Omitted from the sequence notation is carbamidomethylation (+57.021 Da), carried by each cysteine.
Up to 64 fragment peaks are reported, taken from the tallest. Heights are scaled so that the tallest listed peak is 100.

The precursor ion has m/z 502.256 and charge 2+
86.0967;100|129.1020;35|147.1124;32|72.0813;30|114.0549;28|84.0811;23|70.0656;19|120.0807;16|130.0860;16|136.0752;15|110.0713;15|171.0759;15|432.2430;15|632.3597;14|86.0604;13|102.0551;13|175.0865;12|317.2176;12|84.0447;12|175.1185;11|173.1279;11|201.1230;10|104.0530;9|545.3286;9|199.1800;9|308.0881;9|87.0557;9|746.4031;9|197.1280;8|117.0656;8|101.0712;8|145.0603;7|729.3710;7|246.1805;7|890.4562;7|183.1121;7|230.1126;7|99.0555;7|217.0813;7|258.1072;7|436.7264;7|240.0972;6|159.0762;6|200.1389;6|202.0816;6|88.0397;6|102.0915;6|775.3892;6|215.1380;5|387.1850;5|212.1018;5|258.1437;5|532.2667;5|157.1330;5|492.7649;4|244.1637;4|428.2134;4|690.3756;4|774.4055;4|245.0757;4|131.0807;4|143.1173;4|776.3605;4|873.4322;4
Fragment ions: y1 at 147.1124 | y2 at 246.1805 | y3 at 317.2176 | y4 at 432.2430 | y5 at 545.3286 | y6 at 632.3597 | y7 at 746.4031 | y9 at 890.4562 | b1 at 114.0549 | b2 at 171.0759 | b3 at 258.1072 | y1-H2O at 129.1020 | y1-NH3 at 130.0860 | y7-NH3 at 729.3710 | y9-NH3 at 873.4322 | y9-H2O²⁺ at 436.7264 | b3-H2O at 240.0972 | a1 at 86.0604 | a3 at 230.1126 | GS-CO internal at 117.0656 | GS internal at 145.0603 | SI-CO internal at 173.1279 | SI-H2O internal at 183.1121 | SI internal at 201.1230 | SN internal at 202.0816 | SIDA internal at 387.1850 | imm V at 72.0813 | imm K-NH3 at 84.0811 | imm L/I at 86.0967 | imm N at 87.0557 | imm D at 88.0397
Likeliest peptide: (ac)-AGSNSIDAVK - 99%
Theoretical neutral mass: 1002.4982 Da; Intensity explained: 65%; Backbone bonds with an ion: 9 of 9; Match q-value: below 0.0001; Source protein: Tropomyosin alpha-3 chain isoform X5 (tpm3, A0AC58HXM2); Residues: 2-11; Organism: Danio rerio

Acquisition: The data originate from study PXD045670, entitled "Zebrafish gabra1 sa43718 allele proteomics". The sample derives from Danio rerio. The peptides come from proteins digested with trypsin. The spectra were recorded on Q Exactive.